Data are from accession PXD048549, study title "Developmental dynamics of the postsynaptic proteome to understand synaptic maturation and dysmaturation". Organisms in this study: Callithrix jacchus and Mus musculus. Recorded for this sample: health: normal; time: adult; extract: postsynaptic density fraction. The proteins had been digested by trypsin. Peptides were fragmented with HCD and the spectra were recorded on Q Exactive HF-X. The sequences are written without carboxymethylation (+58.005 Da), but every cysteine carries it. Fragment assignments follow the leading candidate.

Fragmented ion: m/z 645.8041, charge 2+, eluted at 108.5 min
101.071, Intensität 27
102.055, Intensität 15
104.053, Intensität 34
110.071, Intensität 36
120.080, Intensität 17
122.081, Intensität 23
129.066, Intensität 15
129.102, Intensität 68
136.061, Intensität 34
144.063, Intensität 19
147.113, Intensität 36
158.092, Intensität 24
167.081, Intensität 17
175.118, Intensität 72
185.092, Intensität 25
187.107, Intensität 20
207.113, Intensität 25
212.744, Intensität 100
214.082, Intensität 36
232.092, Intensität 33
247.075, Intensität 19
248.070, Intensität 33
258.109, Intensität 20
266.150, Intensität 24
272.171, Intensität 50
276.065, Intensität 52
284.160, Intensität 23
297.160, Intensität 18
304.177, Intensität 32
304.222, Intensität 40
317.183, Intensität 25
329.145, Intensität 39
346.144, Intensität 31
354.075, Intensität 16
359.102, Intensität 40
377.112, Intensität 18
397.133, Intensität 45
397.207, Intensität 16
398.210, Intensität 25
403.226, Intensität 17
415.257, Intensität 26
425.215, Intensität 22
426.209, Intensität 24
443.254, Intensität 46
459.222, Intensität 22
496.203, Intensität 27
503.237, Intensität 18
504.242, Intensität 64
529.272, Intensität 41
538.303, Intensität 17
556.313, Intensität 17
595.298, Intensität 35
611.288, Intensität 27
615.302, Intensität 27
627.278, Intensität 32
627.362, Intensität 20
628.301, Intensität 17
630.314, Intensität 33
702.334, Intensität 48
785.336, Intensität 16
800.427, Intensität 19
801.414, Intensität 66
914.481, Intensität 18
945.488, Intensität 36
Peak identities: [(147.113, "y1 +K"), (403.226, "y5"), (615.302, "y7 +PD"), (702.334, "y8 +S"), (801.414, "y9 +V"), (914.481, "y10 +I"), (276.065, "b2 +NC"), (377.112, "b3 +T"), (129.102, "y1-H2O"), (359.102, "b3-H2O"), (248.070, "a2")]
Sequences that fit:
  NCTIVSPDAGGAK: 0.99
Theoretical neutral mass: 1289.5922 Da
Intensity explained: 21%
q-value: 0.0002
Precursor neutral mass: 1289.594 Da